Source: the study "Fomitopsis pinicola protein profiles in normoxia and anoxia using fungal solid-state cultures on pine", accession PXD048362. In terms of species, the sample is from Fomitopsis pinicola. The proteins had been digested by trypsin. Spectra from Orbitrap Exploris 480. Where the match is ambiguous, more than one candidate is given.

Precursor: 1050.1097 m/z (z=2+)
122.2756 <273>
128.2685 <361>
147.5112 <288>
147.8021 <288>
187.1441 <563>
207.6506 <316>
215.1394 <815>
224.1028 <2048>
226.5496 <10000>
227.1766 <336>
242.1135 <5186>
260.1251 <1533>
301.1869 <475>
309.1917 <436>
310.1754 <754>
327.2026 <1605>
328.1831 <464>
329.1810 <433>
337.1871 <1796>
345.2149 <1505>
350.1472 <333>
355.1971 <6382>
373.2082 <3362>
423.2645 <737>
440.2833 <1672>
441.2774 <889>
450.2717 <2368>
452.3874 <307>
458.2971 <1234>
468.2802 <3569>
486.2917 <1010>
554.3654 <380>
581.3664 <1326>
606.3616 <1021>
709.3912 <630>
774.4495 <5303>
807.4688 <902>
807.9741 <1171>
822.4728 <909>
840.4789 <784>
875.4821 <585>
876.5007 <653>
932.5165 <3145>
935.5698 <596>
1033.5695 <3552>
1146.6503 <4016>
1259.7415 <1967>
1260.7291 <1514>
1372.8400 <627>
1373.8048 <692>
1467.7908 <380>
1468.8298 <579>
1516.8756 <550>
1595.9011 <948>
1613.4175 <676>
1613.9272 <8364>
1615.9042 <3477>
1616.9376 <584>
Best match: GTTLLPGSLILTGTPAGVGFVK
Confidence: 0.99
PTMs: none; Chemical formula: C97H163N23O28; Calculated mass: 2098.2038 Da; Cleavages seen: 11 of 21
Interpreted peaks:
| m/z | ion |
|---|---|
| 187.1441 | internal TL-CO |
| 215.1394 | internal TL |
| 227.1766 | internal LL |
| 242.1135 | b3-H2O |
| 260.1251 | b3 |
| 345.2149 | a4 |
| 355.1971 | b4-H2O |
| 373.2082 | b4 |
| 450.2717 | y4 |
| 458.2971 | a5 |
| 468.2802 | b5-H2O |
| 486.2917 | b5 |
| 581.3664 | internal PGSLIL |
| 606.3616 | y6 |
| 709.3912 | b8-H2O |
| 774.4495 | y8 |
| 807.4688 | y17^2+ |
| 807.9741 | y17^2+ isotope |
| 822.4728 | b9-H2O |
| 840.4789 | b9 |
| 932.5165 | y10 |
| 935.5698 | b10-H2O |
| 1033.5695 | y11 |
| 1146.6503 | y12 |
| 1259.7415 | y13 |
| 1516.8756 | y16 |
| 1595.9011 | y17-H2O |
| 1613.9272 | y17 |